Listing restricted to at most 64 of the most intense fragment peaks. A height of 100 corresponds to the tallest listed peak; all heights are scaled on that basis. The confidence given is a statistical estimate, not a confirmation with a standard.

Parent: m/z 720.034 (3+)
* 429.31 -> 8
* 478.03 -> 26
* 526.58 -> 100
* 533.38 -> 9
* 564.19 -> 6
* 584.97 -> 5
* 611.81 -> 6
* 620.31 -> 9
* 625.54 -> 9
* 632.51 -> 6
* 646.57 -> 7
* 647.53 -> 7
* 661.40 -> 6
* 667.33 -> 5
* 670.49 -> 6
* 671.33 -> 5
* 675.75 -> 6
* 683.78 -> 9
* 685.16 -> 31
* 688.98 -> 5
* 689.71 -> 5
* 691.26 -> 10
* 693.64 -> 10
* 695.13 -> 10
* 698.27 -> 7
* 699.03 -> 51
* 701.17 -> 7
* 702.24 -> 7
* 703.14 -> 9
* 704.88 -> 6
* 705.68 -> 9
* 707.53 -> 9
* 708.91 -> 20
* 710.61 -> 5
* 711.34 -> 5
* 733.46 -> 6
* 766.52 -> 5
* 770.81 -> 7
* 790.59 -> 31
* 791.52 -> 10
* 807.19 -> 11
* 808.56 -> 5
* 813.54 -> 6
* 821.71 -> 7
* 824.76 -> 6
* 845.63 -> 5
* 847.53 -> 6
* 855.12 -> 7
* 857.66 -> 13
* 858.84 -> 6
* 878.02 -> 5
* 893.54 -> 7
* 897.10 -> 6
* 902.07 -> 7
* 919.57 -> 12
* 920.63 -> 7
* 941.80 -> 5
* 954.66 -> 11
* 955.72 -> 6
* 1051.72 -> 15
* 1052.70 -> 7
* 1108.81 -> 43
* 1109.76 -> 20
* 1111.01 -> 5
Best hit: IKLEQQVDD(cam)LEGSLEQEK (weak); alternatively (cam)-IKLEQQVDDLEGSLEQEK (very weak); alternatively IK(cam)LEQQVDDLEGSLEQEK (very weak); alternatively IKLEQQVD(cam)DLEGSLEQEK (very weak)
Localization is not certain.
Peaks accounted for for the first candidate: 533.38 y4+, 646.57 y5+, 733.46 y6+, 790.59 y7+, 919.57 y8+, 954.66 b8+, 478.03 b8++, 620.31 b10++, 685.16 b11++, 813.54 b14++, 878.02 b15++, 791.52 y7+ iso1, 920.63 y8+ iso1, 955.72 b8+ iso1

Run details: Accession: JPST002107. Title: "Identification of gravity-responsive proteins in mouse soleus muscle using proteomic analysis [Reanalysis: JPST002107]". Origin (species): Mus musculus. Recorded for this sample: strain: C57BL/6J; material: soleus muscle; treatment: hindlimb unloading. Proteins were digested with trypsin. Data were collected on LTQ Orbitrap Elite. Fragment masses are of low resolution, good to about 0.5 m/z.